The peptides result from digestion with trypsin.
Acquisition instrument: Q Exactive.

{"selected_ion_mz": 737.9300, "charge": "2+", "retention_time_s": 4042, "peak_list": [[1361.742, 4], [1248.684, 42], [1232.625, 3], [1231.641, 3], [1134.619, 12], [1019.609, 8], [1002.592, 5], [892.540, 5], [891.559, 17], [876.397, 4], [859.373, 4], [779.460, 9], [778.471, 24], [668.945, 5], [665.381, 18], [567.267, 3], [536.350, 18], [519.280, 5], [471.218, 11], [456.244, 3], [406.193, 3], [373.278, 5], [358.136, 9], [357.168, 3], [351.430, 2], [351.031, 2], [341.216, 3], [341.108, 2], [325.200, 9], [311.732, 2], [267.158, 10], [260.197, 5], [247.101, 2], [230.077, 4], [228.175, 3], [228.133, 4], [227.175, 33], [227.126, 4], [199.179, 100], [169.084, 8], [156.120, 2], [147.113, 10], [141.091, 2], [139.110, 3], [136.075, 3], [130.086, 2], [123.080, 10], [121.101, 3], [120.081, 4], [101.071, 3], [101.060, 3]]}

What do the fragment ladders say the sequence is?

Precursor m/z 737.9300, charge 2+, neutral mass 1473.845 Da.

y ladder (C-terminus first), start = water + proton (19.018):
y1 147.113: +128.095 = K
y2 260.197: +113.084 = L/I
y3 373.278: +113.081 = L/I
y4 536.350: +163.072 = Y
y5 665.381: +129.031 = E
y6 778.471: +113.090 = L/I
y7 891.559: +113.088 = L/I
y8 1019.609: +128.050 = Q
y9 1134.619: +115.010 = D
y11 1361.742: +227.123 = a gap that could be A + R, or L/I + N, or Q + V
From the last y ion to the intact peptide (MH+): 113.11 = L/I

Take a proton (1.007) as the start and read the b series from the N-terminus:
b2 227.175: +226.168 = possibly L/I + L/I
b3 341.216: +114.041 = N
b4 456.244: +115.028 = D

The complement of y 1361.742 lies 113.06 from b 227.175: L/I

Record: peptide LINDQILEYILK, matched; mass 1473.844 Da, calculated. The masses do not tell L from I, so that choice is not read from the ladders.

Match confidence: 99%
Labelled peaks: imm(Q) 101.071; y1-NH3 130.086; imm(Y) 136.075; y1 147.113; a2 199.179; b2 227.175; IN internal 228.133; ND internal 230.077; y2 260.197; b3 341.216; NDQ internal 358.136; y3 373.278; b4 456.244; INDQ internal 471.218; ILEY internal 519.280; y4 536.350; b5-NH3 567.267; y5 665.381; y6 778.471; y7 891.559; y8-NH3 1002.592; y8 1019.609; y9 1134.619; y10-NH3 1231.641; y10 1248.684; y11 1361.742